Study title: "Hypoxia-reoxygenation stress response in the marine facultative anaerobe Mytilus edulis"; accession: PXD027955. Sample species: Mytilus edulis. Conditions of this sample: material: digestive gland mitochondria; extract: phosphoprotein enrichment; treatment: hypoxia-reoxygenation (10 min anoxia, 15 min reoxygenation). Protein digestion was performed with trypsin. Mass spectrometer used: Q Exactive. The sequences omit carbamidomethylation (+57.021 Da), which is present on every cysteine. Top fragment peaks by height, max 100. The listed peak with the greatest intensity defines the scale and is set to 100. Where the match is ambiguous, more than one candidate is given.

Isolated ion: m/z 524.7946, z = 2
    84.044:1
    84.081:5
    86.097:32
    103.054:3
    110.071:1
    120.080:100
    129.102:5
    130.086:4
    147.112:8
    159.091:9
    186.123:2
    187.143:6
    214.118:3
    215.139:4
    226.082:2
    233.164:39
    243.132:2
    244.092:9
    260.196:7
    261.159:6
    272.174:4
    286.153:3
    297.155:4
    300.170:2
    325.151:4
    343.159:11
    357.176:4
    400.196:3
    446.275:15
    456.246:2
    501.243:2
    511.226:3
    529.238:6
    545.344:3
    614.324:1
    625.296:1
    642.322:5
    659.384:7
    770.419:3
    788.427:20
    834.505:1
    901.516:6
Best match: FLENVWLK (99%)
Precursor error: -0.6 ppm | Protein: GST (MEDL_23377, A0A8S3RSB2)
Fragment ions:
| m/z | ion |
|---|---|
| 84.044 | Imm-E-H2O |
| 84.081 | Imm-K-NH3 |
| 86.097 | Imm-L/I |
| 120.080 | Imm-F |
| 129.102 | y1-H2O |
| 130.086 | y1-NH3 |
| 147.112 | y1 |
| 159.091 | Imm-W |
| 186.123 | NV-CO internal |
| 214.118 | NV internal |
| 215.139 | LE-CO internal |
| 226.082 | EN-H2O internal |
| 233.164 | a2 |
| 243.132 | LE internal |
| 244.092 | EN internal |
| 260.196 | y2 |
| 261.159 | b2 |
| 272.174 | WL-CO internal |
| 286.153 | VW internal |
| 300.170 | WL internal |
| 325.151 | ENV-H2O internal |
| 343.159 | ENV internal |
| 357.176 | LEN internal |
| 400.196 | NVW internal |
| 446.275 | y3 |
| 456.246 | LENV internal |
| 529.238 | ENVW internal |
| 545.344 | y4 |
| 659.384 | y5 |
| 770.419 | y6-H2O |
| 788.427 | y6 |
| 901.516 | y7 |